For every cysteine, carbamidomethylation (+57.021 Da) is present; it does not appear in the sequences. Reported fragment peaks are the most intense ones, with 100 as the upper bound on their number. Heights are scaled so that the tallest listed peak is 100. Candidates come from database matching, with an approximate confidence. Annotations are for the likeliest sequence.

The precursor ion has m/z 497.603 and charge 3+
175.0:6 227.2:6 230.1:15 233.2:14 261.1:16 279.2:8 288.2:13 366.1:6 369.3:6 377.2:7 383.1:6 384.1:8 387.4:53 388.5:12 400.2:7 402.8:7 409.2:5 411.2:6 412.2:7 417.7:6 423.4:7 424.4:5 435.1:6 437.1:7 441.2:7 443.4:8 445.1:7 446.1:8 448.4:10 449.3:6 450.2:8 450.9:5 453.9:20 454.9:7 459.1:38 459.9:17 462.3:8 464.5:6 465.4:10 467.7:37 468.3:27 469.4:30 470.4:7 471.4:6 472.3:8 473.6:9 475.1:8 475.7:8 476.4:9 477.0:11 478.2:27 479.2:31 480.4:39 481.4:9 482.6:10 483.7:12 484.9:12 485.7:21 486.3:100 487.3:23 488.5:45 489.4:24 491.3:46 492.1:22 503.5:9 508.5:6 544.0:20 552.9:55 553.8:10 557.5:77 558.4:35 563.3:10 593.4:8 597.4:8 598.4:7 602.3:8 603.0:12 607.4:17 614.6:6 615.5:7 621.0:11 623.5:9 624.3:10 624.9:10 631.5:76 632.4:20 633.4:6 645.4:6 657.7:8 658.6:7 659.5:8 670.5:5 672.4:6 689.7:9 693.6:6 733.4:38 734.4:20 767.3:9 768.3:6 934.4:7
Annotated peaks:
y1 +R: 175.0
y2 +L: 288.2
y3 +V: 387.4
y4 +V: 486.3
y5 +A: 557.5
y6 +L: 670.5
y9++ +RAG: 478.2
y11++ +FC: 631.5
b2 +DN: 230.1
b3 +F: 377.2
b8: 934.4
b8++: 467.7
b9++ +A: 503.5
b10++ +V: 552.9
y3-H2O: 369.3
b10-H2O++: 544.0
y3 M+1: 388.5
y4 M+1: 487.3
y5 M+1: 558.4
Peptide: DNFCRAGLAVVLR
Probability: 0.99
Runners-up: none
Mods: only the fixed ones
Monoisotopic mass: 1489.7824 Da
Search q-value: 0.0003
Neutral mass: 1489.787 Da
Cleavage: one end was not made by the enzyme

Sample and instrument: How were the spectra acquired? On Orbitrap Fusion ETD, using CID. MS2 resolution: low (0.5 m/z tolerance). Sample: chemically synthesised peptides.